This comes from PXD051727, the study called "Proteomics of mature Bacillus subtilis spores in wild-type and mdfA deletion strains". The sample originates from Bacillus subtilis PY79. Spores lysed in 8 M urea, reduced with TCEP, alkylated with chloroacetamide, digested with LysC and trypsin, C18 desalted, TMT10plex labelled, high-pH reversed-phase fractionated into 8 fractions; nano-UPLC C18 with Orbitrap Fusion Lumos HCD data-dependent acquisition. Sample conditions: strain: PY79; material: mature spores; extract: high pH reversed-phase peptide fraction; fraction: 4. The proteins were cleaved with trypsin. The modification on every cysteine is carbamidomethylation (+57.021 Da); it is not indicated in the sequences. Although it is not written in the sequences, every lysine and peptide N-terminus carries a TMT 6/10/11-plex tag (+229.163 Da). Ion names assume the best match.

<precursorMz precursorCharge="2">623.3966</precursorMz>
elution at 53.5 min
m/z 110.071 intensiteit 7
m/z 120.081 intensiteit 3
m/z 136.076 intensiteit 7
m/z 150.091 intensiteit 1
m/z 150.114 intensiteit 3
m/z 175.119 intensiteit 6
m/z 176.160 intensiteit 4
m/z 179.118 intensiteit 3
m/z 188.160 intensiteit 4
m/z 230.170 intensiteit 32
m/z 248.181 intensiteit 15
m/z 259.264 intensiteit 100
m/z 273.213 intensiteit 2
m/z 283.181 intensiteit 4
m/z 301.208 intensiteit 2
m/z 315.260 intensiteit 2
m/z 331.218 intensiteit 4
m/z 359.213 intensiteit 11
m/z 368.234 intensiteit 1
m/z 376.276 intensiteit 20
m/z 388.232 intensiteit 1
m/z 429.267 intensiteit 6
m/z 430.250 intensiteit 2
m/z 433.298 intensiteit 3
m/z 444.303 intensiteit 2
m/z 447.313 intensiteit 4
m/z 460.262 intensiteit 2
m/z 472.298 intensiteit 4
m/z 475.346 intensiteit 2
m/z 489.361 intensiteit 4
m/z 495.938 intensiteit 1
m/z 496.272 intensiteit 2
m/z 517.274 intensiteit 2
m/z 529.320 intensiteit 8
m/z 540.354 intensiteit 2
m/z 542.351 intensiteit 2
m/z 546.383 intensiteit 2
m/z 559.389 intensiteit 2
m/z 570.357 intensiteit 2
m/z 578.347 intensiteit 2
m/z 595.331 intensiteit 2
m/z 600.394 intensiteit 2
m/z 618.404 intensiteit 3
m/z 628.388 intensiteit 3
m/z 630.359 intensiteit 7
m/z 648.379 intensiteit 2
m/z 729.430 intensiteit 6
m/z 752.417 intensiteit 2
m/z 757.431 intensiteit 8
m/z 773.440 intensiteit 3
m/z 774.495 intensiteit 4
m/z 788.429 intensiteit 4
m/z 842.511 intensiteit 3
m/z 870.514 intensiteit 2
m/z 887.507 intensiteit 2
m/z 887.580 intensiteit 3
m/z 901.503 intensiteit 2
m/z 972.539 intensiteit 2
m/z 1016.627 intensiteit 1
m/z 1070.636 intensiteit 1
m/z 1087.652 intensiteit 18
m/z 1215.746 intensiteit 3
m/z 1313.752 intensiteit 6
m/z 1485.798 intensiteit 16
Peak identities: 230.17 = intact tag, 331.22 = a1, 359.21 = b1, 376.28 = y1, 444.30 = a2, 472.30 = b2, 489.36 = y2, 529.32 = b3, 600.39 = y3-H2O, 618.40 = y3, 628.39 = b4, 757.43 = b5, 774.50 = y5, 870.51 = b6, 887.58 = y6
Peptide call: ELGVEIK
Assignment confidence: confident
Not ruled out: nothing close
Chemical formula: C51[13C]8H102N10[15N]2O16 | Calculated monoisotopic mass: 1244.7746 Da | Precursor error: +3.3 ppm | Backbone bonds with an ion: 6 of 6 | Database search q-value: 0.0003 | Protein match: PTS system fructose-specific EIIABC component (fruA, P71012) | Location: 198-204 | Precursor neutral mass: 1244.779 Da | Order taken from the database: none
Another precursor seems to contribute: AQISEM[+15.9949]KDGDVLVLENVR (4+), giving 175.12 = y1, 388.23 = y3, 429.27 = b2, 517.27 = y4, 542.35 = b3, 630.36 = y5, 729.43 = y6, 842.51 = y7